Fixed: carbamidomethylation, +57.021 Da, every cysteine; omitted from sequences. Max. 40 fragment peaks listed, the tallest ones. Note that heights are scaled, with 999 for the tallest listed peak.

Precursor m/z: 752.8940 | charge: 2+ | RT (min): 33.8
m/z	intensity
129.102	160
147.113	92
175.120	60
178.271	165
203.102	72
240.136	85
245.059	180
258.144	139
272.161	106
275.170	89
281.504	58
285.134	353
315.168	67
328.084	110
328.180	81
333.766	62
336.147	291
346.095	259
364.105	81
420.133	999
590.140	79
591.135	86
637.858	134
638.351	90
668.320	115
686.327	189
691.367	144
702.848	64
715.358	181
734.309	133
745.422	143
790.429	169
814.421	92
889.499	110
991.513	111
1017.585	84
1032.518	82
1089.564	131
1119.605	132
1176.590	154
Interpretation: KGEITGEVRM[+15.9949]PSGK, 45%; or KGELTGEVRM[+15.9949]PSGK, 45%
I/L variants: identical fragment masses.
Measured neutral mass: 1503.773 Da
Peak identities (best match): y_1-H2O = 129.102; y_1 = 147.113; b_3 = 315.168; y_6 = 691.367; b_7 = 715.358; y_7 = 790.429; b_8 = 814.421

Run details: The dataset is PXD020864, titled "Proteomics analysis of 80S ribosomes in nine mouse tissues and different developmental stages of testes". Sampled organism(s): Mus musculus. Sample conditions: material: brain; time: adult; extract: 80S ribosome (monosome) proteins. Enzymatic digestion was performed using trypsin. Spectra were recorded on Orbitrap Fusion Lumos using HCD fragmentation.